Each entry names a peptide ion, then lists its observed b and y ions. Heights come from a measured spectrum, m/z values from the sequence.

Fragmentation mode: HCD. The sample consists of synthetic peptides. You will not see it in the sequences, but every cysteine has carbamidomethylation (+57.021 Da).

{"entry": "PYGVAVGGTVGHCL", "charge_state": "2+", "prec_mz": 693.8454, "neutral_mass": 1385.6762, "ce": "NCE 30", "mz": [132.102,261.123,292.133,318.145,417.213,429.191,486.213,488.250,548.283,585.281,587.319,628.298,644.340,645.319,686.329,701.362,743.350,800.372,899.440,901.478,958.499,970.477,1069.546,1095.558,1126.567,1289.631], "intensity": [2,56,30,100,59,30,42,59,8,16,25,10,4,4,8,2,16,92,47,2,3,74,9,7,50,16], "label": ["y1","b2","y2","b3","b4","y3","y4","b5","b12 2+","y5","b6","b13 2+","b7","y13 2+","y6","b8","y7","y8","y9","b10","b11","y10","y11","b12","y12","y13"]}

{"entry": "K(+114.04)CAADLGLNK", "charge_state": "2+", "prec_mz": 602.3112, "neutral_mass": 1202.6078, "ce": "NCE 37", "mz": [147.113,261.156,374.240,403.176,431.261,474.213,544.345,659.372,660.277,730.409,773.361,801.446,830.383,943.467,961.477], "intensity": [41,100,14,11,43,11,54,24,26,36,13,90,34,14,59], "label": ["y1","y2","y3","b2","y4","b3","y5","y6","b5","y7","b6","y8","b7","b8","y9"]}

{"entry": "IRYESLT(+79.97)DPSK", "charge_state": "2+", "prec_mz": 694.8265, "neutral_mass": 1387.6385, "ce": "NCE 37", "mz": [147.113,234.145,270.192,331.198,433.256,446.225,562.298,649.330,762.414], "intensity": [28,31,6,100,2,3,13,10,7], "label": ["y1","y2","b2","y3","b3","y4","b4","b5","b6"]}

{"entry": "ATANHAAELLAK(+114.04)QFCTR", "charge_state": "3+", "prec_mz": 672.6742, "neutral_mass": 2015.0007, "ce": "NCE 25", "mz": [173.092,175.119,276.167,383.678,436.197,440.220,477.235,495.231,496.762,512.753,532.280,566.268,569.295,583.266,625.837,637.305,653.349,711.324,717.378,725.877,761.396,766.348,790.913,829.925,870.928,879.432,886.947,922.465,953.462,992.516,1024.499,1063.553,1137.583], "intensity": [6,12,24,4,29,22,43,12,9,49,4,10,20,69,5,12,28,100,13,4,7,38,7,16,7,78,5,12,42,53,51,42,11], "label": ["b2","y1","y2","b8 2+","y3","b9 2+","y6 2+","b5","b10 2+","y7 2+","b11 2+","b6","y8 2+","y4","y9 2+","b7","b12 2+","y5","b13 2+","y11 2+","y12 2+","b8","b14 2+","y13 2+","b15 2+","b9","y14 2+","y15 2+","y6","b10","y7","b11","y8"]}

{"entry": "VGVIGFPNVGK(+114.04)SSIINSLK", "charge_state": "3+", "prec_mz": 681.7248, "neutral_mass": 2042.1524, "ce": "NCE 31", "mz": [147.113,157.097,256.166,260.197,347.229,369.250,426.271,461.272,552.325,573.340,574.356,580.835,630.370,687.440,735.917,774.472,784.435,809.452,837.962,861.504,894.504,944.039,972.549,1103.642,1160.663,1259.732,1373.775,1470.828], "intensity": [3,9,31,2,3,3,1,8,2,2,7,2,2,4,100,6,2,15,23,15,20,1,5,3,14,3,2,5], "label": ["y1","b2","b3","y2","y3","b4","b5","y4","y9 2+","b6","y5","y10 2+","y11 2+","y6","y13 2+","y7","b8","y14 2+","y15 2+","y8","y16 2+","y17 2+","y18 2+","y9","y10","y11","y12","y13"]}

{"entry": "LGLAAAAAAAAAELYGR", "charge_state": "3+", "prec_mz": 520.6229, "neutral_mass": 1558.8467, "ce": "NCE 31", "mz": [171.113,175.119,198.106,232.140,284.197,355.234,395.204,426.271,497.308,508.288,568.345,637.330,639.382,708.367,710.420,779.405,781.457,850.442,852.494,921.479,992.516,1052.573,1063.553], "intensity": [8,11,3,24,9,6,64,6,16,70,32,84,42,100,41,68,24,41,11,18,10,2,4], "label": ["b2","y1","y3 2+","y2","b3","b4","y3","b5","b6","y4","b7","y5","b8","y6","b9","y7","b10","y8","b11","y9","y10","b13","y11"]}

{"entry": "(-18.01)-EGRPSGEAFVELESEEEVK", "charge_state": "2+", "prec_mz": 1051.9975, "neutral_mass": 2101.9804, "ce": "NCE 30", "mz": [147.113,246.181,325.162,375.224,504.266,571.267,633.309,695.311,720.341,735.847,766.348,849.384,913.416,962.468,1012.485,1141.527,1190.579,1254.611,1383.654,1857.814], "intensity": [76,70,16,18,38,32,23,28,45,21,25,27,38,34,88,100,24,48,75,55], "label": ["y1","y2","b3","y3","y4","b11 2+","y5","b7","y6","b14 2+","b8","y7","b9","y8","b10","b11","y10","b12","b13","b17"]}

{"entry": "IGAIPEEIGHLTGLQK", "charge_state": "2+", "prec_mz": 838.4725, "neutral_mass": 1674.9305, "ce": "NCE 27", "mz": [147.113,171.113,242.150,275.171,355.234,445.277,546.325,659.409,661.359,710.372,717.901,753.420,781.930,796.468,853.489,966.573,1017.536,1095.616,1130.620,1224.658,1321.711,1401.774], "intensity": [2,5,49,3,10,4,4,3,100,1,10,3,5,4,12,5,1,5,1,4,91,3], "label": ["y1","b2","b3","y2","b4","y4","y5","y6","y12 2+","b7","y13 2+","y14 2+","y15 2+","y7","y8","y9","b10","y10","b11","y11","y12","b14"]}